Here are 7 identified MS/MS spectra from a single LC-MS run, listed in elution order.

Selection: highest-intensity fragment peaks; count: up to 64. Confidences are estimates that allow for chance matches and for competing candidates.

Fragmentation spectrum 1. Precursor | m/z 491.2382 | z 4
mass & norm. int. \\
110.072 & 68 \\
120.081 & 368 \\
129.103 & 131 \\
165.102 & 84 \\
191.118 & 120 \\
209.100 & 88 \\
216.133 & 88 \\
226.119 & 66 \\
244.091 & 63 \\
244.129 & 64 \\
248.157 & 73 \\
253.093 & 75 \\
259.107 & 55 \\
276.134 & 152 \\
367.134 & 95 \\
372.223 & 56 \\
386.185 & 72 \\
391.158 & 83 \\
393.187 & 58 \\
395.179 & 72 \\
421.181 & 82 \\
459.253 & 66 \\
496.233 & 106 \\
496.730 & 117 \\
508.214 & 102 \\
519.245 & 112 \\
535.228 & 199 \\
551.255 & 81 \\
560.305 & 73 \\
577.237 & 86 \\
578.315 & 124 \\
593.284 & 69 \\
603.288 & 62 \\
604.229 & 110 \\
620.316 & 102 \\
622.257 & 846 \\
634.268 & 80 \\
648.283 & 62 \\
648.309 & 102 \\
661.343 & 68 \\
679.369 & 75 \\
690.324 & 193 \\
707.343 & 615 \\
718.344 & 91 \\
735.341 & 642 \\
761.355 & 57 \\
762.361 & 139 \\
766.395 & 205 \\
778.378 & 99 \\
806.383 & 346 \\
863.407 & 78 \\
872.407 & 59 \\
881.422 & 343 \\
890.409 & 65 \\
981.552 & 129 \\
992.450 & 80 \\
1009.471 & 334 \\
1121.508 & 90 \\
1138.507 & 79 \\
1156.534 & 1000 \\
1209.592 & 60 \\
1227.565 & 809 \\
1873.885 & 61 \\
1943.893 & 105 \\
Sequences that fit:
1. SPAHDNIAFQDSTSKDKT (99%)
Explained intensity: 78%
Protein's organism: Homo sapiens
Order not shown by the fragments: S1-P2, A3-H4, S14-D16, K17-T18
Peak identities: 110.07 immonium H | 120.08 immonium F | 216.13 int SK | 244.09 int QD | 244.13 int KD | 248.16 y_2 | 253.09 int HD | 276.13 int FQ | 367.13 int HDN | 372.22 int KDK | 386.19 y_10 3+ | 391.16 int FQD | 393.19 b_4 | 395.18 b_8-NH3 2+ | 421.18 int PAHD | 459.25 int SKDK | 496.23 y_9-H2O 2+ | 496.73 y_9-NH3 2+ | 508.21 b_5 | 535.23 int PAHDN | 560.31 y_5-H2O | 578.32 y_5 | 593.28 y_16 3+ | 622.26 b_6 | 648.31 int PAHDNI | 661.34 y_6-H2O | 679.37 y_6 | 707.34 a_7 | 735.34 b_7 | 766.40 y_7 | 778.38 a_8 | 806.38 b_8 | 863.41 y_8-H2O | 881.42 y_8 | 992.45 y_9-NH3 | 1009.47 y_9 | 1156.53 y_10 | 1209.59 y_11-H2O | 1227.57 y_11

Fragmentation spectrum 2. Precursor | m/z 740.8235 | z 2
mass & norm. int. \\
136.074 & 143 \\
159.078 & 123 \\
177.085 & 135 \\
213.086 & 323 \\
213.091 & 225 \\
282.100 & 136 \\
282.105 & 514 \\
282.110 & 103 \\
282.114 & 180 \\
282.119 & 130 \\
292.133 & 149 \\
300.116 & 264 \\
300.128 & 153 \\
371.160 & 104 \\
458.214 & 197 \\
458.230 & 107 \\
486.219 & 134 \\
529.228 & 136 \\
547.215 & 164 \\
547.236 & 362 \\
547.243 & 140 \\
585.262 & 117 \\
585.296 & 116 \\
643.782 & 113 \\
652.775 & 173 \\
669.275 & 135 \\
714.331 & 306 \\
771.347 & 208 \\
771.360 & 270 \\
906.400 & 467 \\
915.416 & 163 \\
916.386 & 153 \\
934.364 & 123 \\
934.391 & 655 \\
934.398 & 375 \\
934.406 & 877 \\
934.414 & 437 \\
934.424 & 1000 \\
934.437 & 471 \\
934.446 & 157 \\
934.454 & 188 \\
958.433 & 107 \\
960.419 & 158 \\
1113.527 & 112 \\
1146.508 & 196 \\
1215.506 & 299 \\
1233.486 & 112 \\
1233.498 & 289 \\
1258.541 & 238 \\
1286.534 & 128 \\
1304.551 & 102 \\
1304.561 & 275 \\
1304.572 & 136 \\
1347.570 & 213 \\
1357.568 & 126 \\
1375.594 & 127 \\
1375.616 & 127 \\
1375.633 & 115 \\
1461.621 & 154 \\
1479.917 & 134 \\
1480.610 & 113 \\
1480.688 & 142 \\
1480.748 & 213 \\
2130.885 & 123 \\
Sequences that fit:
1. YQGHVEGYPDSAAS (99%)
Explained intensity: 30%
Protein's organism: Homo sapiens
Order not shown by the fragments: Y1-Q2, G3-H4, V5-E6, P9-S11
Peak identities: 136.07 immonium Y | 159.08 y_2-H2O | 177.09 y_2 | 292.13 b_2 | 458.21 a_4 | 486.22 b_4 | 529.23 y_6-H2O | 547.24 y_6 | 643.78 b_12-H2O 2+ | 652.78 b_12 2+ | 714.33 b_6 | 771.35 b_7 | 916.39 b_8-H2O | 934.41 b_8 | 1215.51 b_11-H2O | 1233.50 b_11 | 1286.53 b_12-H2O | 1304.55 b_12 | 1357.57 b_13-H2O | 1375.59 b_13

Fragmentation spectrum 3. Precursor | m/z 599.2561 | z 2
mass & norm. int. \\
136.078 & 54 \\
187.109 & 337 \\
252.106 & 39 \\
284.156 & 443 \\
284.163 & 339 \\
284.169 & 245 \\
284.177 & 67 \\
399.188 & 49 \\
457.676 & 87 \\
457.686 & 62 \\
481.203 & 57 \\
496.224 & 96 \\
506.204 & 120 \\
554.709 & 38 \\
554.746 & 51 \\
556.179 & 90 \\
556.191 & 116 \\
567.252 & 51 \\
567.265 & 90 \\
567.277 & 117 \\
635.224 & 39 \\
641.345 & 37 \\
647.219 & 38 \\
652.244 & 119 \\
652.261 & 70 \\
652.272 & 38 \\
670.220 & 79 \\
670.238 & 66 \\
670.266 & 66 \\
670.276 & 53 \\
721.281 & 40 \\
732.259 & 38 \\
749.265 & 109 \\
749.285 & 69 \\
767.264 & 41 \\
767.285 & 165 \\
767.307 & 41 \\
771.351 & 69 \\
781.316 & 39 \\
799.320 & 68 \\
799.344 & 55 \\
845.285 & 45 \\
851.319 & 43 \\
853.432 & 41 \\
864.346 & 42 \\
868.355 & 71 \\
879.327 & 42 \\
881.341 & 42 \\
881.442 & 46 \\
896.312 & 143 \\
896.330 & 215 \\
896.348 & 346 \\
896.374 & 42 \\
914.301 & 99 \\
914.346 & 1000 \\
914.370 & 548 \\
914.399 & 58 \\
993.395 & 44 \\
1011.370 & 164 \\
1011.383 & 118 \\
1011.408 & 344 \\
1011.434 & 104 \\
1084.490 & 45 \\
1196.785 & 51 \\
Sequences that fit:
1. FPNHACEDPPA (95%)
Explained intensity: 39%
Protein's organism: Homo sapiens
Order not shown by the fragments: F1-H4, P10-A11
Peak identities: 187.11 y_2 | 284.16 y_3 | 399.19 y_4 | 457.68 b_8 2+ | 496.22 b_4 | 506.20 b_9 2+ | 567.27 b_5 | 652.26 b_6-H2O | 670.28 b_6 | 781.32 b_7-H2O | 799.32 b_7 | 896.33 b_8-H2O | 914.35 b_8 | 993.40 b_9-H2O | 1011.41 b_9

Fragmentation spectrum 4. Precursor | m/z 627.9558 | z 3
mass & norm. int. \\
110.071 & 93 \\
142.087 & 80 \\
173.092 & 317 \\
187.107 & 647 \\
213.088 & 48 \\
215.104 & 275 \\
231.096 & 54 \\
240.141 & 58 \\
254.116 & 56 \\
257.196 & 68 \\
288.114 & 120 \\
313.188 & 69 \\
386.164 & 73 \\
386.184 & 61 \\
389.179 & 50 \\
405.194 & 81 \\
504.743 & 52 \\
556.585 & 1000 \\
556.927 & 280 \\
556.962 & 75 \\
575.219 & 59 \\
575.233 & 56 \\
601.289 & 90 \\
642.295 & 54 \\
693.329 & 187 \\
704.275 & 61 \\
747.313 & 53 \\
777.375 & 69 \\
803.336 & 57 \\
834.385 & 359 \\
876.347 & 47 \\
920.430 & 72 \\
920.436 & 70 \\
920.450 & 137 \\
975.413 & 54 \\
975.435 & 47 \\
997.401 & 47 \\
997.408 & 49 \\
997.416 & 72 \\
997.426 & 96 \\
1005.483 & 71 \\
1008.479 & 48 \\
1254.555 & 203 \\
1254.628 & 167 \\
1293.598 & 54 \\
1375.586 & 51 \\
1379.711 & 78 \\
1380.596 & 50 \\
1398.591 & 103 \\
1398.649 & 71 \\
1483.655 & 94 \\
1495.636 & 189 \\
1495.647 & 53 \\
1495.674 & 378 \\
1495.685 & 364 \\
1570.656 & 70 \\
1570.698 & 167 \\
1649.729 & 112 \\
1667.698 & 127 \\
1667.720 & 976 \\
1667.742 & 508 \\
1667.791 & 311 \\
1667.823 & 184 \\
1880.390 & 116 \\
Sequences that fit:
1. DVPSSNIGHVEDKTDDPG (90%)
Explained intensity: 40%
Protein's organism: Homo sapiens
Order not shown by the fragments: D1-V2, S5-H9, D12-D15, P17-G18
Peak identities: 110.07 immonium H | 173.09 y_2 | 187.11 a_2 | 215.10 b_2 | 288.11 y_3 | 386.16 int PSSN | 556.59 y_16 3+ | 747.31 y_7 | 834.39 y_16 2+ | 876.35 y_8 | 975.44 y_9 | 1483.66 y_14 | 1570.70 y_15 | 1649.73 y_16-H2O | 1667.74 y_16

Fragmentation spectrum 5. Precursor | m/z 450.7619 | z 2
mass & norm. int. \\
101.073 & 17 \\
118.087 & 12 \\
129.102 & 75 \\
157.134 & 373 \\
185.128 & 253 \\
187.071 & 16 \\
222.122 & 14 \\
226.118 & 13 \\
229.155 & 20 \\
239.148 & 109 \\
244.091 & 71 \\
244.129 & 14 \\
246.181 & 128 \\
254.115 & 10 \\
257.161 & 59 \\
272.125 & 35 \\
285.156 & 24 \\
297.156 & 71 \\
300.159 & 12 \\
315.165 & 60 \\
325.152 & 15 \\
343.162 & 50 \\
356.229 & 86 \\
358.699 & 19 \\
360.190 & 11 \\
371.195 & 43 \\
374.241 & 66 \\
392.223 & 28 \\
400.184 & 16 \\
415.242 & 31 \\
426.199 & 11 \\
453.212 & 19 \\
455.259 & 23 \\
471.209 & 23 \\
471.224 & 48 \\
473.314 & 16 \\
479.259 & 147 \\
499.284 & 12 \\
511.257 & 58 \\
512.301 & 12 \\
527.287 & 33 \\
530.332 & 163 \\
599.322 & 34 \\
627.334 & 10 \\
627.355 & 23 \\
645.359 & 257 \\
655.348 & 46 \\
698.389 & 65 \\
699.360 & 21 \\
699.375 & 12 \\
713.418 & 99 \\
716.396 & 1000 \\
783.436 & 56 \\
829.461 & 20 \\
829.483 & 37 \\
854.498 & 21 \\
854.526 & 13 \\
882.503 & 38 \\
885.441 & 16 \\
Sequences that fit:
1. ALADGVQKV (99%)
Explained intensity: 73%
Protein's organism: Homo sapiens
Order not shown by the fragments: none
Peak identities: 118.09 y_1 | 157.13 a_2 | 185.13 b_2 | 187.07 int AD | 229.16 y_2-NH3 | 246.18 y_2 | 257.16 int QK | 272.13 int DGV | 285.16 int GVQ | 300.16 int LAD | 343.16 int ADGV | 356.23 y_3-H2O | 358.70 y_7 2+ | 371.20 b_4 | 374.24 y_3 | 392.22 b_8 2+ | 400.18 int DGVQ | 415.24 y_8 2+ | 473.31 y_4 | 527.29 b_6 | 530.33 y_5 | 627.36 y_6-H2O | 645.36 y_6 | 655.35 b_7 | 698.39 y_7-H2O | 699.36 y_7-NH3 | 716.40 y_7 | 783.44 b_8 | 829.48 y_8

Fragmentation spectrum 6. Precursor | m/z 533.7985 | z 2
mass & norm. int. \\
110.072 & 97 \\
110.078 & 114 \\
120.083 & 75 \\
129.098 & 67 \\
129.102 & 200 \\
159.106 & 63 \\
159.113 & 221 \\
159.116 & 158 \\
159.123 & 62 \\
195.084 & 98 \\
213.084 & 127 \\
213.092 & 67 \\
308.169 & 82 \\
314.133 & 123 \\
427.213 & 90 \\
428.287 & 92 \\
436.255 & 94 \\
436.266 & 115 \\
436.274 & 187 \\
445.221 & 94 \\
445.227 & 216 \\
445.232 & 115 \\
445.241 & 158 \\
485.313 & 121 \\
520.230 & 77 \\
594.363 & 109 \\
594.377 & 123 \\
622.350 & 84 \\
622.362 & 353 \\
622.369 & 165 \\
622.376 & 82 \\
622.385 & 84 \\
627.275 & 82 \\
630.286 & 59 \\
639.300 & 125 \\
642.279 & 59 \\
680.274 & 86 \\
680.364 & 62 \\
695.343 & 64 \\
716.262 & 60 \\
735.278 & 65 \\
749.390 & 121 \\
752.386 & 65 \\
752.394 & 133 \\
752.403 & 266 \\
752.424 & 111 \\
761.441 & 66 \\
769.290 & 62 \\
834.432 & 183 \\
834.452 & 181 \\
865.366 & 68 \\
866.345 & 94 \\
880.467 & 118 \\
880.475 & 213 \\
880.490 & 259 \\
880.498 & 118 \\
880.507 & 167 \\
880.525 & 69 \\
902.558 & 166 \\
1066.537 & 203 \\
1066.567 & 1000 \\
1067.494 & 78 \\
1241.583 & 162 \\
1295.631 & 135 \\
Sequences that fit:
1. SVKLGHPDTL (98%)
Explained intensity: 21%
Protein's organism: Homo sapiens
Order not shown by the fragments: S1-V2, P7-D8, T9-L10
Peak identities: 110.07 immonium H | 159.11 a_2 | 427.21 y_4-H2O | 428.29 b_4 | 445.23 y_4 | 485.31 b_5 | 594.38 a_6 | 622.37 b_6 | 639.30 y_6 | 752.39 y_7 | 834.45 b_8 | 880.49 y_8

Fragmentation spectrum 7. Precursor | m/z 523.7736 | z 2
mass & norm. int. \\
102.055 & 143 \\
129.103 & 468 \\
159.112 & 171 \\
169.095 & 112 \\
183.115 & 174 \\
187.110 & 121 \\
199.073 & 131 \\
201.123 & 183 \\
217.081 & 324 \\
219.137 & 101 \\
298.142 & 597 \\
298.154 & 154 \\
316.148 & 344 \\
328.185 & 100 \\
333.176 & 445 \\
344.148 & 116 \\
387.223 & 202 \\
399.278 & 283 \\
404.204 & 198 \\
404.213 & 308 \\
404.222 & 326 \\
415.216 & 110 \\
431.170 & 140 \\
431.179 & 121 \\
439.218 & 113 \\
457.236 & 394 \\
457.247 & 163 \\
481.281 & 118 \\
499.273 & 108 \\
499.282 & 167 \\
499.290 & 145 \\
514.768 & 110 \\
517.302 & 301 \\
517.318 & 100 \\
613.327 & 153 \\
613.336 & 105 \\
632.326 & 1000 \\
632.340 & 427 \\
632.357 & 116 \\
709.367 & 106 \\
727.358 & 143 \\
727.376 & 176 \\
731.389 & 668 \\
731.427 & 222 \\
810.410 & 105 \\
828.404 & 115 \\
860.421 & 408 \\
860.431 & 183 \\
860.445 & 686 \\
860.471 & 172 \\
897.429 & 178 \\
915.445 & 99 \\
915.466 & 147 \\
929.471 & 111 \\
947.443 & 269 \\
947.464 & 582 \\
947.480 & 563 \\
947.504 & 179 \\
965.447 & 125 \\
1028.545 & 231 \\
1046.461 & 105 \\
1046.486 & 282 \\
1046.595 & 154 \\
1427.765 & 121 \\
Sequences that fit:
1. VSEVDIAKAD (99%)
Explained intensity: 39%
Protein's organism: Homo sapiens
Order not shown by the fragments: K8-A9
Peak identities: 102.06 immonium E | 159.11 a_2 | 169.10 b_2-H2O | 187.11 b_2 | 298.14 b_3-H2O | 316.15 b_3 | 328.19 int VDI | 333.18 y_3 | 387.22 a_4 | 404.21 y_4 | 415.22 b_4 | 431.18 int SEVD | 457.25 b_9 2+ | 499.29 y_5-H2O | 514.77 parent-H2O 2+ | 517.30 y_5 | 632.33 y_6 | 731.39 y_7 | 860.43 y_8 | 947.46 y_9

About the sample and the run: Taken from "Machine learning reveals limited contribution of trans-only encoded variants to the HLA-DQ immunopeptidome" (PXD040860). The sample analysed here came from Homo sapiens. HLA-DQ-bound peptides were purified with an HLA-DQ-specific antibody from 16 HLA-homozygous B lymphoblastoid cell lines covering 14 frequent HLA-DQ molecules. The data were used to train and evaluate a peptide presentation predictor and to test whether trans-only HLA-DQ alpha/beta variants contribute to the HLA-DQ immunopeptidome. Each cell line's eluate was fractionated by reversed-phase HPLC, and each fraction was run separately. Sample details: run type: fraction series; strain: IHW09084; material: HLA-homozygous B lymphoblastoid cells; medium: RPMI with 15% fetal bovine serum and sodium pyruvate; extract: HLA-DQ-bound peptides (SPVL3 antibody affinity eluate); fraction: RP-HPLC fraction 16. Prep note: protease digestion skipped. The spectra were recorded on TripleTOF 5600.